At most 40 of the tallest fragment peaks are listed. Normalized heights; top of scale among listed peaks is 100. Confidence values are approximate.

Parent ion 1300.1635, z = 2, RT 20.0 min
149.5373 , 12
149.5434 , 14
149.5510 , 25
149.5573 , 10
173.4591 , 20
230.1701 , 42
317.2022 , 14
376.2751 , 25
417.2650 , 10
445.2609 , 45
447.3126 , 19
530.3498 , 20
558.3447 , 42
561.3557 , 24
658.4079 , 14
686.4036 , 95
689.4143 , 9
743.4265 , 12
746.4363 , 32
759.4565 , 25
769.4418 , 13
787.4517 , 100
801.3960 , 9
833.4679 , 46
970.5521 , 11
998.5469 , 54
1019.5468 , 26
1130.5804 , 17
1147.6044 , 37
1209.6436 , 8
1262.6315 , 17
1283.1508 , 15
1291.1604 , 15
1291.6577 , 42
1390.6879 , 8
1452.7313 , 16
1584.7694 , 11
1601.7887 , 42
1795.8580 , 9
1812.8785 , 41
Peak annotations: 376.2751 [y1 +K[TMT6plex]] | 447.3126 [y2 +A] | 561.3557 [y3 +N] | 689.4143 [y4 +Q] | 746.4363 [y5 +G] | 833.4679 [y6 +S] | 1019.5468 [y7 +W] | 1147.6044 [y8 +Q] | 1262.6315 [y9 +D] | 1390.6879 [y10 +Q] | 1601.7887 [y12 +PN] | 801.3960 [y12 2+] | 1812.8785 [y14 +PN] | 317.2022 [b1 +[TMT6plex]-S] | 445.2609 [b2 +Q] | 558.3447 [b3 +I] | 686.4036 [b4 +Q] | 787.4517 [b5 +T] | 998.5469 [b7 +PN] | 1209.6436 [b9 +PN] | 1452.7313 [b11 +QD] | 1130.5804 [y8-NH3] | 1584.7694 [y12-NH3] | 1795.8580 [y14-NH3] | 769.4418 [b5-H2O] | 417.2650 [a2] | 530.3498 [a3] | 658.4079 [a4] | 759.4565 [a5] | 970.5521 [a7] | 1291.1604 [precursor-H2O 2+] | 1291.6577 [precursor-NH3 2+] | 230.1701 [cleaved tag]
Ranked matches: {"[TMT6plex]-SQIQTPNPNQDQWSGQNAK[TMT6plex]": 0.99}
PTMs: a TMT 6/10/11-plex tag on the N-terminus and a TMT 6/10/11-plex tag on K19 | Molecular formula: C105[13C]8H177N31[15N]2O37 | Calculated monoisotopic mass: 2598.3192 Da | Organism: Homo sapiens | Stretches of unproven order: P6-N7, P8-N9

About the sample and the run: Organism of origin: Homo sapiens. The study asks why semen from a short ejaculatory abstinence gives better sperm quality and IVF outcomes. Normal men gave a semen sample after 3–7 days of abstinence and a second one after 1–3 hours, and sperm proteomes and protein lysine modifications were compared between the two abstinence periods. The peptides come from proteins digested with trypsin. Fragmentation by HCD; spectra measured on Orbitrap Fusion.